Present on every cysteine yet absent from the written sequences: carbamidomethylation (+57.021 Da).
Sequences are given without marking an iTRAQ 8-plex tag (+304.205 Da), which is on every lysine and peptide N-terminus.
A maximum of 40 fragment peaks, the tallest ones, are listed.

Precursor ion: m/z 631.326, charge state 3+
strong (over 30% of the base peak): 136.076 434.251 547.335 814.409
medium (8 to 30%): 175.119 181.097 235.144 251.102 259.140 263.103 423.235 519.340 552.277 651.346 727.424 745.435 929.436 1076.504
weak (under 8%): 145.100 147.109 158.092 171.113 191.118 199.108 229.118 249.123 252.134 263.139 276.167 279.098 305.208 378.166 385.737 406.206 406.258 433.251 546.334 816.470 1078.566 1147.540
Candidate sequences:
1) ELPTAFDYVEFTR	0.99
Modified residues: only the fixed ones
Elemental formula: C81[13C]7H130N19[15N]O26
Share of listed intensity explained: 93%
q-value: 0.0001
Assigned peaks:
- b1, 434.251
- b2, 547.335
- imm(Y), 136.076
- y6, 814.409
- y4, 552.277
- y5, 651.346
- y7, 929.436
- y1, 175.119
- int(PT-H2O), 181.097
- y3, 423.235
- b4-H2O, 727.424
- a2, 519.340
- y8, 1076.504
- int(DY-CO), 251.102
- y2-NH3, 259.140
- b4, 745.435
- int(YV-CO), 235.144
- int(FD), 263.103
- int(PT-CO), 171.113
- b5, 816.470
- b7, 1078.566
- int(FT), 249.123
- y1-NH3, 158.092
- int(DY), 279.098
- y9, 1147.540
- y2, 276.167
- int(PT), 199.108
- int(VE), 229.118
- y3-NH3, 406.206
- a1, 406.258
- int(DYV), 378.166
- int(YV), 263.139

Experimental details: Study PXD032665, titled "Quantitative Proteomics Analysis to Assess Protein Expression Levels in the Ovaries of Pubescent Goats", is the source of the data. Sample from Capra hircus. Experimental condition: strain: Anhui white goat; material: ovary; itraq mix: prepubertal and pubertal ovaries. Protease for the digest: trypsin. MS used: Q Exactive HF.